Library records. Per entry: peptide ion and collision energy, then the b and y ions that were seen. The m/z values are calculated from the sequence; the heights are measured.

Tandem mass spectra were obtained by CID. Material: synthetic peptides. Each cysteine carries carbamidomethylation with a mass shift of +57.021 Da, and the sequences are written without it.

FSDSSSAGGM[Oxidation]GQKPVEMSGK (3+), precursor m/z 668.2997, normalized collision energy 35
1128.426 : 1% <b12>;
928.893 : 32% <b19^2>;
900.382 : 1% <b18^2>;
884.896 : 100% <y18^2>;
875.466 : 7% <y8>;
827.382 : 33% <y17^2>;
796.311 : 2% <b9>;
791.346 : 2% <b16^2>;
783.866 : 41% <y16^2>;
747.371 : 5% <y7>;
740.350 : 51% <y15^2>;
739.289 : 3% <b8>;
726.825 : 1% <b15^2>;
696.834 : 23% <y14^2>;
682.268 : 2% <b7>;
661.316 : 23% <y13^2>;
650.318 : 37% <y6>;
632.805 : 12% <y12^2>;
628.764 : 7% <b13^2>;
611.231 : 4% <b6>;
604.294 : 5% <y11^2>;
551.249 : 2% <y5>;
530.776 : 3% <y10^2>;
524.199 : 4% <b5>;
438.236 : 7% <y8^2>;
437.167 : 6% <b4>;
374.189 : 1% <y7^2>;
350.135 : 4% <b3>;
235.108 : 6% <b2>

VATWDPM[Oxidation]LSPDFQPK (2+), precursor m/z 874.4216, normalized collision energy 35
1504.678 : 13% <b13>;
1476.683 : 4% <y12>;
1376.619 : 6% <b12>;
1290.604 : 30% <y11>;
1229.551 : 5% <b11>;
1175.577 : 100% <y10>;
1078.524 : 3% <y9>;
1017.471 : 23% <b9>;
931.488 : 15% <y8>;
930.439 : 18% <b8>;
824.887 : 4% <y14^2>;
818.404 : 47% <y7>;
817.355 : 8% <b7>;
789.369 : 36% <y13^2>;
738.845 : 17% <y12^2>;
731.372 : 50% <y6>;
645.805 : 3% <y11^2>;
634.320 : 2% <y5>;
588.292 : 27% <y10^2>;
573.267 : 32% <b5>;
519.293 : 8% <y4>;
458.240 : 4% <b4>;
372.224 : 3% <y3>;
272.160 : 2% <b3>

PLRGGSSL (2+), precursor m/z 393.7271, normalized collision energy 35
689.394 : 31% <y7>;
655.352 : 100% <b7>;
576.310 : 74% <y6>;
568.320 : 45% <b6>;
481.288 : 15% <b5>;
424.267 : 2% <b4>;
420.209 : 5% <y5>;
367.245 : 30% <b3>;
363.187 : 5% <y4>;
345.201 : 2% <y7^2>;
328.180 : 70% <b7^2>;
306.166 : 12% <y3>;
288.659 : 8% <y6^2>;
284.664 : 11% <b6^2>;
241.148 : 3% <b5^2>;
219.134 : 34% <y2>;
211.144 : 16% <b2>;
132.102 : 31% <y1>

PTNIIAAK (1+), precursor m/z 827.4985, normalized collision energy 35
730.446 : 5% <y7>;
681.393 : 87% <b7>;
629.398 : 17% <y6>;
610.356 : 79% <b6>;
539.319 : 60% <b5>;
515.355 : 10% <y5>;
426.235 : 100% <b4>;
402.271 : 31% <y4>;
313.151 : 38% <b3>;
289.187 : 11% <y3>

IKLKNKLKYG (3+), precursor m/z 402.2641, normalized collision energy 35
725.503 : 3% <b6>;
722.420 : 3% <y6>;
608.377 : 2% <y5>;
565.376 : 22% <b9^2>;
546.350 : 36% <y9^2>;
483.845 : 7% <b8^2>;
483.365 : 20% <b4>;
482.303 : 100% <y8^2>;
480.282 : 5% <y4>;
425.761 : 5% <y7^2>;
419.797 : 1% <b7^2>;
367.198 : 12% <y3>;
363.255 : 4% <b6^2>;
361.713 : 5% <y6^2>;
355.270 : 23% <b3>;
304.692 : 2% <y5^2>;
242.186 : 9% <b2>;
239.103 : 4% <y2>

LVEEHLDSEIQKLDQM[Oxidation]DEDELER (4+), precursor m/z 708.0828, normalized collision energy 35
1295.506 : 2% <y10>;
1293.632 : 4% <b11>;
1207.039 : 7% <b20^2>;
1180.479 : 1% <y9>;
1165.573 : 6% <b10>;
1142.518 : 5% <b19^2>;
1111.510 : 1% <y18^2>;
1085.004 : 11% <b18^2>;
1054.968 : 4% <y17^2>;
1052.490 : 21% <b9>;
1020.483 : 18% <b17^2>;
997.455 : 8% <y16^2>;
962.970 : 8% <b16^2>;
953.939 : 8% <y15^2>;
923.447 : 4% <b8>;
906.080 : 44% <y22^3>;
905.385 : 28% <y7>;
889.452 : 54% <b15^2>;
885.737 : 5% <b22^3>;
873.057 : 100% <y21^3>;
842.723 : 4% <b21^3>;
836.415 : 7% <b7>;
832.875 : 33% <y13^2>;
830.043 : 8% <y20^3>;
825.423 : 26% <b14^2>;
805.029 : 6% <b20^3>;
790.358 : 16% <y6>;
787.029 : 7% <y19^3>;
768.846 : 16% <y12^2>;
767.909 : 14% <b13^2>;
762.014 : 3% <b19^3>;
741.342 : 5% <y18^3>;
723.672 : 5% <b18^3>;
721.388 : 2% <b6>;
680.658 : 23% <b17^3>;
665.305 : 5% <y16^3>;
661.315 : 60% <y5>;
648.256 : 4% <y10^2>;
647.320 : 14% <b11^2>;
642.316 : 22% <b16^3>;
636.295 : 12% <y15^3>;
608.304 : 4% <b5>;
593.304 : 17% <b15^3>;
590.743 : 9% <y9^2>;
583.290 : 15% <b10^2>;
555.586 : 3% <y13^3>;
550.618 : 2% <b14^3>;
546.288 : 15% <y4>;
526.714 : 12% <y8^2>;
512.900 : 1% <y12^3>;
512.275 : 1% <b13^3>;
462.227 : 1% <b8^2>;
453.196 : 3% <y7^2>;
418.711 : 6% <b7^2>;
417.246 : 17% <y3>;
395.682 : 2% <y6^2>;
342.202 : 1% <b3>;
331.161 : 1% <y5^2>;
304.162 : 8% <y2>;
213.160 : 4% <b2>

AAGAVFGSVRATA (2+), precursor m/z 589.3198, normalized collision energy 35
1035.558 : 3% <y11>;
987.537 : 13% <b11>;
916.500 : 14% <b10>;
907.500 : 6% <y9>;
808.431 : 100% <y8>;
760.399 : 7% <b9>;
661.330 : 61% <b8>;
604.341 : 14% <y6>;
574.298 : 8% <b7>;
553.801 : 3% <y12^2>;
544.796 : 62% <b12^2>;
518.283 : 25% <y11^2>;
517.277 : 39% <b6>;
494.272 : 9% <b11^2>;
489.772 : 9% <y10^2>;
458.754 : 7% <b10^2>;
418.241 : 19% <y4>;
370.208 : 31% <b5>;
271.140 : 8% <b4>;
262.140 : 3% <y3>;
200.103 : 1% <b3>;
191.103 : 3% <y2>

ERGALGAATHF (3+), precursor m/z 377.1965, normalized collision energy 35
655.352 : 14% <b7>;
603.289 : 21% <y6>;
584.315 : 14% <b6>;
546.267 : 12% <y5>;
527.294 : 49% <b5>;
500.770 : 42% <y10^2>;
482.752 : 12% <b10^2>;
475.230 : 88% <y4>;
422.719 : 1% <y9^2>;
414.210 : 16% <b4>;
404.193 : 33% <y3>;
363.698 : 38% <b8^2>;
358.690 : 86% <y7^2>;
343.172 : 7% <b3>;
328.180 : 100% <b7^2>;
303.145 : 14% <y2>;
302.148 : 69% <y6^2>;
292.661 : 34% <b6^2>;
286.151 : 4% <b2>;
273.637 : 30% <y5^2>;
264.150 : 27% <b5^2>;
238.119 : 18% <y4^2>;
207.608 : 3% <b4^2>;
166.086 : 7% <y1>

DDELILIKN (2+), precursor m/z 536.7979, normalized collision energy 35
940.535 : 41% <b8>;
842.535 : 3% <y7>;
812.440 : 100% <b7>;
713.492 : 8% <y6>;
699.356 : 29% <b6>;
600.408 : 16% <y5>;
586.272 : 29% <b5>;
487.324 : 29% <y4>;
479.284 : 7% <y8^2>;
473.188 : 20% <b4>;
470.771 : 13% <b8^2>;
421.771 : 2% <y7^2>;
374.240 : 12% <y3>;
360.104 : 6% <b3>;
357.250 : 2% <y6^2>;
261.156 : 32% <y2>;
244.166 : 3% <y4^2>;
231.061 : 4% <b2>

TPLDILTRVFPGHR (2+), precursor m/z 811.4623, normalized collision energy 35
1447.806 : 19% <b13>;
1310.733 : 3% <y11>;
1156.672 : 17% <b10>;
1009.604 : 4% <b9>;
910.536 : 6% <b8>;
868.490 : 1% <y7>;
760.938 : 6% <y13^2>;
754.435 : 3% <b7>;
724.406 : 3% <b13^2>;
712.389 : 15% <y6>;
655.870 : 6% <y11^2>;
653.387 : 1% <b6>;
613.320 : 9% <y5>;
598.357 : 100% <y10^2>;
541.815 : 2% <y9^2>;
540.303 : 3% <b5>;
485.272 : 1% <y8^2>;
466.252 : 14% <y4>;
427.219 : 5% <b4>;
312.178 : 2% <y2>

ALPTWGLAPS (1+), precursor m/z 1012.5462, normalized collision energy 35
907.504 : 2% <b9>;
828.425 : 12% <y8>;
810.451 : 100% <b8>;
739.414 : 15% <b7>;
630.325 : 3% <y6>;
626.330 : 11% <b6>;
569.308 : 1% <b5>

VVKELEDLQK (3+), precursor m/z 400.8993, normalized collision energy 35
874.452 : 2% <y7>;
632.325 : 2% <y5>;
569.366 : 1% <b5>;
551.311 : 30% <y9^2>;
527.793 : 3% <b9^2>;
503.282 : 15% <y4>;
501.777 : 100% <y8^2>;
388.255 : 5% <y3>;
349.708 : 5% <b6^2>;
285.186 : 1% <b5^2>;
275.171 : 1% <y2>;
252.145 : 1% <y4^2>;
199.144 : 7% <b2>;
147.113 : 1% <y1>

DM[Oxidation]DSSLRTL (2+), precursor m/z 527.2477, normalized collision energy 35
922.393 : 7% <b8>;
821.346 : 45% <b7>;
791.426 : 100% <y7>;
676.399 : 40% <y6>;
665.245 : 10% <b6>;
589.367 : 40% <y5>;
552.161 : 4% <b5>;
502.335 : 24% <y4>;
469.734 : 16% <y8^2>;
465.129 : 22% <b4>;
461.700 : 50% <b8^2>;
411.177 : 12% <b7^2>;
396.217 : 1% <y7^2>;
389.251 : 39% <y3>;
378.097 : 21% <b3>;
263.070 : 27% <b2>;
233.150 : 21% <y2>